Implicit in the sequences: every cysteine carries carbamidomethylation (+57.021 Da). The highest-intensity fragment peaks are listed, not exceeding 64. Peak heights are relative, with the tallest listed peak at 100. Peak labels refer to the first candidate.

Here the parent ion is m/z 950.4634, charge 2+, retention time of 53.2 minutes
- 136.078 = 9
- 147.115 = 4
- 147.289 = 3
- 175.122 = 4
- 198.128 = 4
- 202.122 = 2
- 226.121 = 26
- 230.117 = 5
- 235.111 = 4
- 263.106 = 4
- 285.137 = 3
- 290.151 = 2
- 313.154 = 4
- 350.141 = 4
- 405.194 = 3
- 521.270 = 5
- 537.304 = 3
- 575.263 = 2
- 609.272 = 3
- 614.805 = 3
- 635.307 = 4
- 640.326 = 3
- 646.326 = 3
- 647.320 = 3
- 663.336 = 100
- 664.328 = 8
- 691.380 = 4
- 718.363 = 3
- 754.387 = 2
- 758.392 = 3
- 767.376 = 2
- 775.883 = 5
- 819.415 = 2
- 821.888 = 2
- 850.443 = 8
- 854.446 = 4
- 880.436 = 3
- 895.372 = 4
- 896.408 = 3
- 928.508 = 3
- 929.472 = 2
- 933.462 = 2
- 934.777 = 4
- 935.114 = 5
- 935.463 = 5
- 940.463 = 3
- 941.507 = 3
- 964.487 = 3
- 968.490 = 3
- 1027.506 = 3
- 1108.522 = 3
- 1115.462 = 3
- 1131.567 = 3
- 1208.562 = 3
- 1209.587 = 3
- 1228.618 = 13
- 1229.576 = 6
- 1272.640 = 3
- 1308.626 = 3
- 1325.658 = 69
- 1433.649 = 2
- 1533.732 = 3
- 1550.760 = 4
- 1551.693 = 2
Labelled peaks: y1 175.122; y5 521.270; y7 691.380; y8 854.446; y9 968.490; y10 1131.567; y11 1228.618; y11(2+) 614.805; y12 1325.658; y12(2+) 663.336; y14 1550.760; y14(2+) 775.883; y15(2+) 819.415; b2 263.106; b3 350.141; b5 575.263; b14 1551.693; y12-17 1308.626; y13-18(2+) 718.363; y14-17 1533.732; y14-17(2+) 767.376; a2 235.111; int PQ-28 198.128; int PQ 226.121; int SPQ 313.154; int PYNYA 609.272; immonium Y 136.078
Sequence: DFSPQPPYNYAVTASSR
Assignment confidence: 0.99
Modifications: none; Error: +17.0 ppm; Organism: Homo sapiens; Observed mass: 1898.912 Da; Termini: one end was not made by the enzyme; Order not fixed by the main ion series: D1-F2, P4-Q5, A11-V12, T13-A14

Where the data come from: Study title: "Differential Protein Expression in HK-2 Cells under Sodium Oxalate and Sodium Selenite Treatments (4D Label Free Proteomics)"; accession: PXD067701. organism=Homo sapiens. Digest: trypsin. Precursors were fragmented using HCD; instrument: Q Exactive.